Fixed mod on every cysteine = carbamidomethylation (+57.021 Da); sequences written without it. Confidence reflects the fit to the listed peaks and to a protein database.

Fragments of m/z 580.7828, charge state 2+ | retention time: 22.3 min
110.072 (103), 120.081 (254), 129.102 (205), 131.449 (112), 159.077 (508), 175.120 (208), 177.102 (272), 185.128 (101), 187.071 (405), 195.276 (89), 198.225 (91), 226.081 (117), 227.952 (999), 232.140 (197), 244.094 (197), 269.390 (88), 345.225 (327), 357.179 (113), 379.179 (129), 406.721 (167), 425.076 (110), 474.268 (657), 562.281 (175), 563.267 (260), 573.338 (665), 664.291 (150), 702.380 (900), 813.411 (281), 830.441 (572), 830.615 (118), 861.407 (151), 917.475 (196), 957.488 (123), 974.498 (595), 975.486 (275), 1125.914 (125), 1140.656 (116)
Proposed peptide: DAGSQEVEIGR
Certainty: near certain, 99%
Calculated mass: 1159.5469 Da | Intensity explained: 60% | Bond coverage: 9 of 10 | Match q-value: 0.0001 | Protein match: cAMP-dependent protein kinase type II-alpha regulatory subunit (PRKAR2A, A0A0P6K1M7) | Residues the ladder does not order: D1-A2
Fragment matches: a2 (159.077), y1 (175.120), b2 (187.071), b3-18 (226.081), y2 (232.140), b3 (244.094), y3 (345.225), internal-QEV (357.179), y7-18^2+ (406.721), y4 (474.268), y5 (573.338), y6 (702.380), y7-17 (813.411), y7 (830.441), y8 (917.475), y9 (974.498)

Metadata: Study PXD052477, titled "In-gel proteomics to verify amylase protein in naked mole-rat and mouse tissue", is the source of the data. Species in the dataset: Mus musculus and Heterocephalus glaber. Digestion protease: trypsin. Instrument used: Orbitrap Exploris 480. Fragmentation used: HCD.